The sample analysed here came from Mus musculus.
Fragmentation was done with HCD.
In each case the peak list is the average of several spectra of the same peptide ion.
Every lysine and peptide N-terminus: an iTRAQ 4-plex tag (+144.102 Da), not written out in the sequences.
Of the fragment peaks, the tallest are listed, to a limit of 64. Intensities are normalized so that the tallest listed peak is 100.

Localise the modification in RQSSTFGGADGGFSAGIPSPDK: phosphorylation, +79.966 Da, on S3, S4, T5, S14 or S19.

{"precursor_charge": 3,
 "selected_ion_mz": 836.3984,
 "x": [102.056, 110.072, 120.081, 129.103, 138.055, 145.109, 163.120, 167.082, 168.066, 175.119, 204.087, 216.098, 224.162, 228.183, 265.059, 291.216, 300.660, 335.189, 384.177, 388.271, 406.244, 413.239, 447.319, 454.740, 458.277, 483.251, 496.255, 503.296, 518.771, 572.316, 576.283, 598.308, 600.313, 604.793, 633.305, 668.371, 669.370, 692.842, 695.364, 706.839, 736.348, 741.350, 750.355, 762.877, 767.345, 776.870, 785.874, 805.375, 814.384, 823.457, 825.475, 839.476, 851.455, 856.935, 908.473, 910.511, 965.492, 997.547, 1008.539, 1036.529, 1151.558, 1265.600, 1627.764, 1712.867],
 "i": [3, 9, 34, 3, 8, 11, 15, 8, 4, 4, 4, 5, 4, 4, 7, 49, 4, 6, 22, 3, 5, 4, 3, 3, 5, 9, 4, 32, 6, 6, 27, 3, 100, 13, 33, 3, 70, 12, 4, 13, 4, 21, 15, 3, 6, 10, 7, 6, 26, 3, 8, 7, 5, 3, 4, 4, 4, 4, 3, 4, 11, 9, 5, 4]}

With the modification on S19 there is a fit to y5^2 at 384.177, b14^2 at 750.355 and b16^2 at 814.384; with it on S14 there is not. The signal assigned to b10^2 at 576.283, b12^2 at 633.305 and b16^2 at 814.384 is compatible with S19 and not with T5. The signal assigned to b10^2 at 576.283, b12^2 at 633.305 and b16^2 at 814.384 is compatible with S19 and not with S4. The modification is on S19: RQSSTFGGADGGFSAGIPS[Phospho]PDK.

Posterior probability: 99%
Peak identities: 669.370 [y5-98], 291.216 [y1], 120.081 [immonium F], 633.305 [b12^2], 503.296 [y3], 576.283 [b10^2], 814.384 [b16^2], 384.177 [y5^2], 741.350 [b14-18^2], 750.355 [b14^2], 604.793 [b11^2], 706.839 [b13^2], 145.109 [whole tag], 1151.558 [b10], 776.870 [b15-18^2], 483.251 [b8^2], 1265.600 [b12], 785.874 [b15^2], 265.059 [int PS[Phospho]], 839.476 [y7-98], 572.316 [y4-98], 335.189 [y5-98^2], 767.345 [y5], 805.375 [b16-18^2], 518.771 [b9^2], 216.098 [int QS], 851.455 [b6], 406.244 [y2], 1627.764 [b16], 997.547 [y9-98], 965.492 [b8], 910.511 [y8-98], 1036.529 [b9], 908.473 [b7], 454.740 [b7^2], 1008.539 [a9], 823.457 [a6]